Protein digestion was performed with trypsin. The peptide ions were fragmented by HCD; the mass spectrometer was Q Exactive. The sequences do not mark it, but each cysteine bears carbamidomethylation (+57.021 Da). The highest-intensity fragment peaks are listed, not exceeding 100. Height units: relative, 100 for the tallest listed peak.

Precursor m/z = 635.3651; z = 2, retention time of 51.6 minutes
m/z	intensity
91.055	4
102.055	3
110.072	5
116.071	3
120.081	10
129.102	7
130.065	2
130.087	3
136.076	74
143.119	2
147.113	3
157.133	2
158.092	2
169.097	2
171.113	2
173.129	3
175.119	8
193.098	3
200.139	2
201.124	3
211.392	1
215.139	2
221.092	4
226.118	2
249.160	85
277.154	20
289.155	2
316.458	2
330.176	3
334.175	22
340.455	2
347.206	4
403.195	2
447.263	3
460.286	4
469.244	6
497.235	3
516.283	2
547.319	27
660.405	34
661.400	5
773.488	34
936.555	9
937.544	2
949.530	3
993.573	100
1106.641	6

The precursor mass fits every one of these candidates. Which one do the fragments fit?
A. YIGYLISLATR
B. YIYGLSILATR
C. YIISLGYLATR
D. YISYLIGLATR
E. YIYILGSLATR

Candidate A. Matching the b and y ions to the spectrum gives 11 for A, 9 for B, 6 for C, 6 for D and 7 for E.

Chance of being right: 99%
Assignments: 136.076 = Y immonium, 143.119 = IG-CO internal, 158.092 = y1-NH3, 171.113 = IG internal, 173.129 = IS-CO internal, 175.119 = y1, 193.098 = GY-CO internal, 201.124 = IS internal, 221.092 = GY internal, 249.160 = a2, 277.154 = b2, 330.176 = y3-NH3, 334.175 = b3, 347.206 = y3, 447.263 = IGYL internal, 460.286 = y4, 469.244 = a4, 497.235 = b4, 547.319 = y5, 660.405 = y6, 773.488 = y7, 936.555 = y8, 993.573 = y9